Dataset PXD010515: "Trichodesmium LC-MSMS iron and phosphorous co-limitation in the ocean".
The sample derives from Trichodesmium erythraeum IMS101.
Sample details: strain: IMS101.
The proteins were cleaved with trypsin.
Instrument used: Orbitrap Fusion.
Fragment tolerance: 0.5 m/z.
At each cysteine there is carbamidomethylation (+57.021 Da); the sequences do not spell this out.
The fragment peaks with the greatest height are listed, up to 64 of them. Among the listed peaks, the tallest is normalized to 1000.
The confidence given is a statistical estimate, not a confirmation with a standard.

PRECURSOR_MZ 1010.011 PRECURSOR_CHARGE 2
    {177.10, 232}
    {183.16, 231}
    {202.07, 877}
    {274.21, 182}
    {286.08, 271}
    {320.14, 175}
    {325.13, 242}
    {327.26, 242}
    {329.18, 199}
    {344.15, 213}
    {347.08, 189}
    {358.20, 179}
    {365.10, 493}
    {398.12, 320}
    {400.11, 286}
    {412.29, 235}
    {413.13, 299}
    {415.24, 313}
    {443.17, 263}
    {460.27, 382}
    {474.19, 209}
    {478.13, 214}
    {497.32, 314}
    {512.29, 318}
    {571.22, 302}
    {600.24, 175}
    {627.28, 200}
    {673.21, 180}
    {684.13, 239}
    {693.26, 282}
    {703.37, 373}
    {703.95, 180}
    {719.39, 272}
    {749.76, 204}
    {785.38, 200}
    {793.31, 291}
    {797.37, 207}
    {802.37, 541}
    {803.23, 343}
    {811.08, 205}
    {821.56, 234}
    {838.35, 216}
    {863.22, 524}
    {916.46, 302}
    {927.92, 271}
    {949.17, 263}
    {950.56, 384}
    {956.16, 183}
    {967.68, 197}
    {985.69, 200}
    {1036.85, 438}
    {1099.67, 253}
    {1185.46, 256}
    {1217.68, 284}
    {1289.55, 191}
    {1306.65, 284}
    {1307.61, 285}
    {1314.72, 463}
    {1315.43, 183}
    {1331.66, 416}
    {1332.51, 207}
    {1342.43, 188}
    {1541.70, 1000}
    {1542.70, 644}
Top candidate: SNYLPINSQSLVTENPSR 90%
Share of listed intensity explained: 31% | Organism: Trichodesmium erythraeum | Order taken from the database: S1-N2, P5-I6, N7-V12, T13-R18
Fragment annotation:
    {177.10, 232} "unassigned"
    {183.16, 231} "unassigned"
    {202.07, 877} "b2"
    {274.21, 182} "unassigned"
    {286.08, 271} "unassigned"
    {320.14, 175} "unassigned"
    {325.13, 242} "unassigned"
    {327.26, 242} "unassigned"
    {329.18, 199} "unassigned"
    {344.15, 213} "unassigned"
    {347.08, 189} "b3-H2O"
    {358.20, 179} "unassigned"
    {365.10, 493} "b3"
    {398.12, 320} "unassigned"
    {400.11, 286} "unassigned"
    {412.29, 235} "unassigned"
    {413.13, 299} "unassigned"
    {415.24, 313} "unassigned"
    {443.17, 263} "unassigned"
    {460.27, 382} "b4-H2O"
    {474.19, 209} "unassigned"
    {478.13, 214} "b4"
    {497.32, 314} "unassigned"
    {512.29, 318} "unassigned"
    {571.22, 302} "unassigned"
    {600.24, 175} "unassigned"
    {627.28, 200} "unassigned"
    {673.21, 180} "unassigned"
    {684.13, 239} "unassigned"
    {693.26, 282} "unassigned"
    {703.37, 373} "y6"
    {703.95, 180} "unassigned"
    {719.39, 272} "unassigned"
    {749.76, 204} "unassigned"
    {785.38, 200} "b7-NH3 or y7-NH3"
    {793.31, 291} "unassigned"
    {797.37, 207} "unassigned"
    {802.37, 541} "y7 or b7"
    {803.23, 343} "unassigned"
    {811.08, 205} "unassigned"
    {821.56, 234} "unassigned"
    {838.35, 216} "unassigned"
    {863.22, 524} "unassigned"
    {916.46, 302} "unassigned"
    {927.92, 271} "unassigned"
    {949.17, 263} "unassigned"
    {950.56, 384} "unassigned"
    {956.16, 183} "unassigned"
    {967.68, 197} "unassigned"
    {985.69, 200} "unassigned"
    {1036.85, 438} "unassigned"
    {1099.67, 253} "unassigned"
    {1185.46, 256} "unassigned"
    {1217.68, 284} "y11 or b11"
    {1289.55, 191} "unassigned"
    {1306.65, 284} "unassigned"
    {1307.61, 285} "unassigned"
    {1314.72, 463} "unassigned"
    {1315.43, 183} "unassigned"
    {1331.66, 416} "y12"
    {1332.51, 207} "y12+i"
    {1342.43, 188} "unassigned"
    {1541.70, 1000} "y14"
    {1542.70, 644} "y14+i"